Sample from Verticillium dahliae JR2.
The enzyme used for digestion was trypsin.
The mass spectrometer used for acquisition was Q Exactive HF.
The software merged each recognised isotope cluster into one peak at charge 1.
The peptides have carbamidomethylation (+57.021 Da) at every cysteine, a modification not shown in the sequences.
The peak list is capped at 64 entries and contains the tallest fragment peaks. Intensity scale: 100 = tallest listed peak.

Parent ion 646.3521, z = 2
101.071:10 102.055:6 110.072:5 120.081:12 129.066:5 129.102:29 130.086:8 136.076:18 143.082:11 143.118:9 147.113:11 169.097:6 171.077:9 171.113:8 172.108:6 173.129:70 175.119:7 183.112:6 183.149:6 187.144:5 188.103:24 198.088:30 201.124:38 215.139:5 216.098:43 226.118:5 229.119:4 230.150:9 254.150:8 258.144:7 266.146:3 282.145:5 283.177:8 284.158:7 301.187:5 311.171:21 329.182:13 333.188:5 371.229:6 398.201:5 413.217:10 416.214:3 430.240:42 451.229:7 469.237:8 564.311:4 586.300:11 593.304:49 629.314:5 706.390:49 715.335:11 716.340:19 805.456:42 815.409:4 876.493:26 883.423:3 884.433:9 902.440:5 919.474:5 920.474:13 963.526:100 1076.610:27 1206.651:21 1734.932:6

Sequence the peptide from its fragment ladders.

The 2+ precursor at m/z 646.3521 corresponds to a neutral mass of 1290.690 Da.

y series, C-terminal residue first, counted from water plus a proton (19.018):
y1 175.119: +156.101 = R
y3 333.188: +158.069 = a mass that would fit A + S, or G + T
y4 430.240: +97.052 = P
y5 593.304: +163.064 = Y
y6 706.390: +113.086 = L/I
y7 805.456: +99.066 = V
y8 876.493: +71.037 = A
y9 963.526: +87.033 = S
y10 1076.610: +113.084 = L/I
From the final y ion to the whole peptide (MH+): 215.09 = a mass that would fit N + T, or Q + S

For the b series, read from the N-terminus and start from a proton (1.007):
b2 216.098: +215.091 = a mass that would fit N + T, or Q + S
b3 329.182: +113.084 = L/I
b4 416.214: +87.032 = S

Putting the steps together: <gap 215.091>LSAVLYP<gap 158.069>R. This is not a full sequence. Any L could be I.

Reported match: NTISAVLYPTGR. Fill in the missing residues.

NT accounts for the 215.091 gap (calc. 215.091).
TG accounts for the 158.069 gap (calc. 158.069).
Peptide mass: 1290.693 Da (calculated).

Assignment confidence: 99%
Assignments:
- 175.12: y1
- 333.19: y3
- 430.24: y4
- 593.30: y5
- 706.39: y6
- 805.46: y7
- 876.49: y8
- 963.53: y9
- 1076.61: y10
- 216.10: b2
- 329.18: b3
- 416.21: b4
- 413.22: y4-NH3
- 198.09: b2-H2O
- 311.17: b3-H2O
- 398.20: b4-H2O
- 469.24: b5-H2O
- 188.10: a2
- 301.19: a3
- 143.12: int(AV-CO)
- 171.11: int(AV)
- 173.13: int(IS-CO)
- 183.11: int(IS-H2O)
- 187.14: int(TI-CO)
- 201.12: int(IS)
- 215.14: int(TI)
- 258.14: int(SAV)
- 371.23: int(ISAV)
- 136.08: immonium Y